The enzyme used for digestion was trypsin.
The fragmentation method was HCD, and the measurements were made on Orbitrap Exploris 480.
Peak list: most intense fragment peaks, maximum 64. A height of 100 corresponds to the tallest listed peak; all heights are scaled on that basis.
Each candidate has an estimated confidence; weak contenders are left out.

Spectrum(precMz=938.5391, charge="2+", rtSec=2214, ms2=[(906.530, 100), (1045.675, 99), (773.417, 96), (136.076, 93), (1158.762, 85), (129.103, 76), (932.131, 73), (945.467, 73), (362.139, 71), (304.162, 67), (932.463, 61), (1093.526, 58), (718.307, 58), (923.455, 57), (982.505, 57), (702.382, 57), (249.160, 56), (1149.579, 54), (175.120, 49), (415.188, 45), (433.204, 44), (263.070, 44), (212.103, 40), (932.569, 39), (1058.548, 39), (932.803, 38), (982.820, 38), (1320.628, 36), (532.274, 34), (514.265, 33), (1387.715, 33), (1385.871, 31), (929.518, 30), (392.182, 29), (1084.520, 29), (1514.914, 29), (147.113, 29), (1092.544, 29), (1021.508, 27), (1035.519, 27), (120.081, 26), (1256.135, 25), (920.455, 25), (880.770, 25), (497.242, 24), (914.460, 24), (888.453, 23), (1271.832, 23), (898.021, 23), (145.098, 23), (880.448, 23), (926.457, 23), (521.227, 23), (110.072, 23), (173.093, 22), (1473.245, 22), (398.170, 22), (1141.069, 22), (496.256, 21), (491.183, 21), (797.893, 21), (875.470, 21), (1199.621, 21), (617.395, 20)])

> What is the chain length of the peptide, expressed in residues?
16 amino acid residues.

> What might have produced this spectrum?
{"M[Oxidation]DVENLIITTLKDKVK": "probable, 90%"}

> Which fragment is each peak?
129.103 y1-H2O, 147.113 y1, 263.070 b2, 362.139 b3, 491.183 b4, 617.395 y5, 718.307 b6, 906.530 precursor-CH4SO^2+, 926.457 b8-H2O, 929.518 precursor-H2O^2+, 932.569 y8, 1045.675 y9, 1158.762 y10, 1271.832 y11, 1385.871 y12, 1514.914 y13